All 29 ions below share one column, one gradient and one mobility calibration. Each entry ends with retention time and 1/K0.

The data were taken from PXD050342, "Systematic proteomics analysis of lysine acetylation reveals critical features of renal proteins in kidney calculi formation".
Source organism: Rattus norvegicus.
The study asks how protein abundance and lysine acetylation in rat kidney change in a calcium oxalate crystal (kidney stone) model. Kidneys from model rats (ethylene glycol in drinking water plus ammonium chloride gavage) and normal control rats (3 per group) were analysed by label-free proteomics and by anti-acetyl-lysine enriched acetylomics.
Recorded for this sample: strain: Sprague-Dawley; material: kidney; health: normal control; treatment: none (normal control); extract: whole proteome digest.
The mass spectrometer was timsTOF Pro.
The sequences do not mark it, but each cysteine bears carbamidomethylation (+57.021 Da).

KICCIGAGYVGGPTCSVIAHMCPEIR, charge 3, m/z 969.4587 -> 1/K0 1.088, RT 60.8 min
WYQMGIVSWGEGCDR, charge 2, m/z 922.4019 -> 1/K0 1.136, RT 71.5 min
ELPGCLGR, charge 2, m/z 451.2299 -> 1/K0 0.818, RT 24.9 min
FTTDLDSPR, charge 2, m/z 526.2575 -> 1/K0 0.891, RT 25.0 min
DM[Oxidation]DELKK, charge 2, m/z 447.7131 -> 1/K0 0.796, RT 6.5 min
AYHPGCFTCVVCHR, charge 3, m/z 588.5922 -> 1/K0 0.860, RT 25.6 min
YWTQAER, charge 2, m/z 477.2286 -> 1/K0 0.845, RT 14.6 min
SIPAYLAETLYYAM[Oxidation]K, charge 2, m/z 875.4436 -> 1/K0 1.213, RT 79.1 min
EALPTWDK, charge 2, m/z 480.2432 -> 1/K0 0.831, RT 33.2 min
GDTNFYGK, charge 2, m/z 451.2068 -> 1/K0 0.804, RT 13.4 min
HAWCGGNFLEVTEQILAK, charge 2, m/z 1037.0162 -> 1/K0 1.223, RT 79.5 min
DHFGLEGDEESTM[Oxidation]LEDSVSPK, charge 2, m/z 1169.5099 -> 1/K0 1.303, RT 47.8 min
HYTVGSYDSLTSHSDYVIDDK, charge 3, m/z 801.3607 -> 1/K0 1.054, RT 41.0 min
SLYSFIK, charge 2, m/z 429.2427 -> 1/K0 0.804, RT 50.4 min
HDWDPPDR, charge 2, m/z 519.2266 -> 1/K0 0.854, RT 13.3 min
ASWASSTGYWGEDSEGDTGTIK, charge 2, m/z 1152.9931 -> 1/K0 1.283, RT 52.0 min
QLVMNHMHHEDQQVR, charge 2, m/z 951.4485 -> 1/K0 1.142, RT 9.0 min
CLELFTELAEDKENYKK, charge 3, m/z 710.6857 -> 1/K0 0.929, RT 57.5 min
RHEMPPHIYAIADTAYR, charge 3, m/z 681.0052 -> 1/K0 0.898, RT 33.6 min
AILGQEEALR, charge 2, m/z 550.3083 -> 1/K0 0.907, RT 33.1 min
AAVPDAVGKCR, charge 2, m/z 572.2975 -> 1/K0 0.944, RT 10.9 min
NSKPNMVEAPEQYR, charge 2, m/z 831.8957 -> 1/K0 1.053, RT 19.7 min
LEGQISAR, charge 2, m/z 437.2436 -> 1/K0 0.813, RT 16.4 min
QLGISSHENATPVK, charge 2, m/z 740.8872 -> 1/K0 1.038, RT 17.9 min
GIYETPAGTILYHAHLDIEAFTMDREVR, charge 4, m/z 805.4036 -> 1/K0 1.020, RT 79.1 min
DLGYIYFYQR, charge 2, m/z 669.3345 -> 1/K0 0.971, RT 67.6 min
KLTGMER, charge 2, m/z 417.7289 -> 1/K0 0.815, RT 7.9 min
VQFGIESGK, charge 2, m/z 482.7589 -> 1/K0 0.823, RT 27.9 min
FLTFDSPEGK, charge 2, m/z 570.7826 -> 1/K0 0.899, RT 45.9 min